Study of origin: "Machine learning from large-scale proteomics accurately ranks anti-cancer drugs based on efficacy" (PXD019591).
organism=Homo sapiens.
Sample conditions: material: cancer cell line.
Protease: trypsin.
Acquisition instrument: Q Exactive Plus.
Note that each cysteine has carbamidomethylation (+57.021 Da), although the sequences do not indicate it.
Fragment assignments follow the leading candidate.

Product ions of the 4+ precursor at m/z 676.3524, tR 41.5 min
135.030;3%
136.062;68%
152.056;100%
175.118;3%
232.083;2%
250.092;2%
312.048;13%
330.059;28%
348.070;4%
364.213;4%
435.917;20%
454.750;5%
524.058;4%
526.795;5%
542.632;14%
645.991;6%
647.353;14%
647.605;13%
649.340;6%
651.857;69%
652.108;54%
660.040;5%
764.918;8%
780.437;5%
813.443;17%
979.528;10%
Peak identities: 175.118 y1 +R; 364.213 y6++; 526.795 y9++ +PLD; 435.917 y11+++ +PR; 780.437 b8; 454.750 b9++ +Q; 979.528 b10 +A; 764.918 y14-H3PO4++; 813.443 y15-H3PO4++; 649.340 b7-H2O; 651.857 prec-H3PO4++++; 652.108 prec-H3PO4++++ isotope
Assignment: EAGRPGVLQAPPGS[Phospho]PRPLDRPEGLR (0.90)
Elemental formula: C113H189N38O37P; Precursor mass error: -0.3 ppm; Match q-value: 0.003; Source protein: Trinucleotide repeat-containing gene 18 protein (TNRC18, O15417); Organism: Homo sapiens